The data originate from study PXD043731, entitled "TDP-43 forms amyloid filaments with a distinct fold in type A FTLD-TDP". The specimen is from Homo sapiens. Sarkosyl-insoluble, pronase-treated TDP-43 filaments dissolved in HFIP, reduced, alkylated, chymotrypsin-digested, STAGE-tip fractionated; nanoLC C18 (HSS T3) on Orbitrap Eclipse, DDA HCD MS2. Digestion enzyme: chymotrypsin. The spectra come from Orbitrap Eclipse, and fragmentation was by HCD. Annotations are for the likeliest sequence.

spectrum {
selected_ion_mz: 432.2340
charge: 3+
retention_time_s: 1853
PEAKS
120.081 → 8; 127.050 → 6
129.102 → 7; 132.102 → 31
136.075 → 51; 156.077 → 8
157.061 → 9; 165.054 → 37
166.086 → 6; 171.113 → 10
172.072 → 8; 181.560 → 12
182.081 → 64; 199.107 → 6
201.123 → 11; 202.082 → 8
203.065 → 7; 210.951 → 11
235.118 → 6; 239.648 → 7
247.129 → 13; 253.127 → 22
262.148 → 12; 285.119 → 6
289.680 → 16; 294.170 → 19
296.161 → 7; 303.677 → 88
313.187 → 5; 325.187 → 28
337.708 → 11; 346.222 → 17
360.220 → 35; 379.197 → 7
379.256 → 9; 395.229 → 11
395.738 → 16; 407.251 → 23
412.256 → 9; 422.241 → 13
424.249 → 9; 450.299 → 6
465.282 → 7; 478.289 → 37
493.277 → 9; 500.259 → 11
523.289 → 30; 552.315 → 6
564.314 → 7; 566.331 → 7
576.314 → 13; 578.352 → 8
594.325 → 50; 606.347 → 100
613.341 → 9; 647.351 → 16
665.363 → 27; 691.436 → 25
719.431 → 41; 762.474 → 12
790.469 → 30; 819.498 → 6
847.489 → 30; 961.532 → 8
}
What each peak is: 132.102 -> y1; 172.072 -> int. GN; 202.082 -> int. NS; 203.065 -> int. SD; 239.648 -> b4++; 247.129 -> y2; 294.170 -> b2; 303.677 -> b5++; 313.187 -> int. IAQ; 360.220 -> b6++; 379.256 -> a3; 395.738 -> b7++; 407.251 -> b3; 424.249 -> b8++; 478.289 -> b4; 578.352 -> a5; 606.347 -> b5; 691.436 -> a6; 719.431 -> b6; 762.474 -> a7; 790.469 -> b7; 819.498 -> a8; 847.489 -> b8; 961.532 -> b9
Sequences that fit:
* RHIAQLAGNSDL	secure
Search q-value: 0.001
From protein: Gamma-enolase (ENO2, P09104)
Taxon: Homo sapiens
Precursor neutral mass: 1293.680 Da